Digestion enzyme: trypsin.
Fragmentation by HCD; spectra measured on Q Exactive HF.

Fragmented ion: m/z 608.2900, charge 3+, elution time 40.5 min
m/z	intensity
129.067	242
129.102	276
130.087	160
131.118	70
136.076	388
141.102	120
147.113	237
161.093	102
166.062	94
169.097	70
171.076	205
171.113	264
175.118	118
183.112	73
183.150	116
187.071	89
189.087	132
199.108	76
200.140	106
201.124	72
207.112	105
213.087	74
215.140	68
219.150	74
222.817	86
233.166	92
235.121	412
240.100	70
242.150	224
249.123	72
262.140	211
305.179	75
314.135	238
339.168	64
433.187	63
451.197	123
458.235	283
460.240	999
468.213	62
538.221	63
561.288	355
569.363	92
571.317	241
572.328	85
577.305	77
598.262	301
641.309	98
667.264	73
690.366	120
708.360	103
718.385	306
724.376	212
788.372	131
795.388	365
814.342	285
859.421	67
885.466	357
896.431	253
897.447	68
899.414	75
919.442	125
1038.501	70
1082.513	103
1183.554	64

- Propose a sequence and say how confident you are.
  TDPHSEFLTSFTPTDK (near certain, 99%)

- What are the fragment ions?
  * 147.113 = y1
* 262.140 = y2
* 460.240 = y4
* 561.288 = y5
* 708.360 = y6
* 795.388 = y7
* 896.431 = y8
* 314.135 = b3
* 451.197 = b4
* 538.221 = b5
* 667.264 = b6
* 814.342 = b7
* 129.102 = y1-H2O
* 130.087 = y1-NH3
* 433.187 = b4-H2O
* 189.087 = a2
* 598.262 = int PHSEF

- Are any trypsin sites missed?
  No missed cleavages.

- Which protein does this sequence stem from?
  FAD synthase (SMACR_04888, A0A8S8ZGE1), residues 208 to 223.

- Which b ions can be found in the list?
  b3, b4, b5, b6 and b7.

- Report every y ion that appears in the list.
  y1, y2, y4, y5, y6, y7 and y8.